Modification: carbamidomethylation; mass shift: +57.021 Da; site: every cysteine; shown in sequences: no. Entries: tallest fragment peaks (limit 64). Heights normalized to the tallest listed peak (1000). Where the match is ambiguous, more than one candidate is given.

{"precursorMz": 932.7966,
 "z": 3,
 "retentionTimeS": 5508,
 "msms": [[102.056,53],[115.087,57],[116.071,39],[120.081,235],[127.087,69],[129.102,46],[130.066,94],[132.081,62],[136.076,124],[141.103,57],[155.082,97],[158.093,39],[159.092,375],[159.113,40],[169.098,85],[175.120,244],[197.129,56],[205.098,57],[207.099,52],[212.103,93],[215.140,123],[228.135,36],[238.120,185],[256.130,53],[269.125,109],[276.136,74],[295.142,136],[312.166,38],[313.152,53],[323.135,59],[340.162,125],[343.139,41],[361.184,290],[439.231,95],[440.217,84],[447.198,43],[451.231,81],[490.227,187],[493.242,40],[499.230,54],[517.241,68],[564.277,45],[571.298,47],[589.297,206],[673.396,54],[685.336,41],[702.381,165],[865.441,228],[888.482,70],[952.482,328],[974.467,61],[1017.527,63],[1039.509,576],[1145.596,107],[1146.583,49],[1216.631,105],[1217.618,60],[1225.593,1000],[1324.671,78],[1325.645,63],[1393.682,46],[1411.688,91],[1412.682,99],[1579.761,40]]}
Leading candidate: FGAMMLAQDKADAMVAGAENTTANVLR
Confidence: strong, 90%
Modified residues: none
Precursor mass error: +9.8 ppm
Explained intensity: 15%
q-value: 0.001
Source protein: Phosphate acetyltransferase (HMPREF9195_00377, A0AA87NUD3)
Residues: 109-135
Neutral mass: 2795.368 Da
Stretches of unproven order: F1-G2, M4-V15, G17-A18, N20-T21, T22-L26
Labelled peaks:
ion	m/z
imm(E)	102.056
imm(F)	120.081
y1-NH3	158.093
y1	175.120
b2	205.098
b3	276.136
y6	673.396
y8	888.482
y9	1017.527
y11	1145.596
y12	1216.631

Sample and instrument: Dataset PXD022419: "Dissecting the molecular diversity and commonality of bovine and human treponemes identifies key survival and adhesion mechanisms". Conditions of this sample: organism: Treponema sp. T19; material: cell pellet. The protease here was trypsin. Measured on Q Exactive.